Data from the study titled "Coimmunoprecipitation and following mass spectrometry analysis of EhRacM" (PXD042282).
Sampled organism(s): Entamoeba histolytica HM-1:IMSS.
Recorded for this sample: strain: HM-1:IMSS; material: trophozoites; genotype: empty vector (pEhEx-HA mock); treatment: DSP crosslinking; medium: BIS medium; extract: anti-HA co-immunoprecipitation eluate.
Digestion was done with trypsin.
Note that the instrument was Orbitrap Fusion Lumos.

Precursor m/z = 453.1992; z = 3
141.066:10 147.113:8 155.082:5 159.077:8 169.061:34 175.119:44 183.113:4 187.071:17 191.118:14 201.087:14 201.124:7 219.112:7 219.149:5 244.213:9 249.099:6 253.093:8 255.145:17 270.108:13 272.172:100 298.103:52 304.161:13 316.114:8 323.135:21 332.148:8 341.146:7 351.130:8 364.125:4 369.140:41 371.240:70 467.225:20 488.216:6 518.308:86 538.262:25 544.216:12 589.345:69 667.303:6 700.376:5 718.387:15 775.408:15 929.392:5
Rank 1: YQHDFEAYER
Assignment confidence: firm, 99%
PTMs: none | Molecular formula: C61H80N16O20 | Theoretical neutral mass: 1356.5735 Da | Intensity explained: 15% | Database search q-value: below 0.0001 | Species: Entamoeba histolytica
Matched peaks: y1 (175.119) | y4 (538.262) | y3 (467.225) | y2 (304.161) | b4 (544.216) | y5 (667.303) | y7 (929.392)
Likely interfering peptide: EGEAFVPR [z=2] - b2 (187.071) | y2 (272.172) | b3 (316.114) | y3 (371.240) | y4 (518.308) | y5 (589.345) | y6 (718.387) | y7 (775.408)